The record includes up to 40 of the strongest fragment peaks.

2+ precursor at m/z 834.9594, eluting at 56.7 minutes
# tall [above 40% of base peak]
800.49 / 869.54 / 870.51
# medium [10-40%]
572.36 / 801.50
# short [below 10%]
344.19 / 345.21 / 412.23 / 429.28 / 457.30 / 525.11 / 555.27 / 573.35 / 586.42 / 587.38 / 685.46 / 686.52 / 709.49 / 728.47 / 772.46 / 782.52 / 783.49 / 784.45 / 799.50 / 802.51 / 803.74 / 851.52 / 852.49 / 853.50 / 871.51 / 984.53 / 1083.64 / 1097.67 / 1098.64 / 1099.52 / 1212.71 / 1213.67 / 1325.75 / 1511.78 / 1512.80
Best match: [TMT6plex]-NLDLDPGEQLVAR (99%)
Molecular formula: C69[13C]4H122N19[15N]O24
Error: -0.2 ppm
Share of listed intensity explained: 88%
Cleavages seen: 6 of 12
Precursor neutral mass: 1667.904 Da
Peaks accounted for:
869.54  y8
800.49  b5
870.51  y8+i
801.50  b5+i
572.36  b3
1097.67  y10
586.42  y5
573.35  b3+i
344.19  b1
685.46  b4
783.49  b5-NH3
457.30  b2
1098.64  y10+i
782.52  b5-H2O
1212.71  y11
852.49  y8-NH3
1083.64  b8
686.52  b4+i
851.52  y8-H2O
784.45  b5-NH3+i
1213.67  y11+i
853.50  y8-NH3+i

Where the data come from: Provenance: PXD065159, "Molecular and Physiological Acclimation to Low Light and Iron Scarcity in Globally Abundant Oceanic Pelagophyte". Sample: Pelagomonas calceolata. Recorded for this sample: strain: CCMP1756; material: cells; medium: Aquil synthetic seawater; mixed conditions: iron replete, deplete and resupply at high and low light, day and night, plus pooled reference; fraction: 4. The proteins had been digested by trypsin. Data were collected with CID fragmentation on LTQ Orbitrap Velos. Fragment m/z values are accurate only to about 0.5.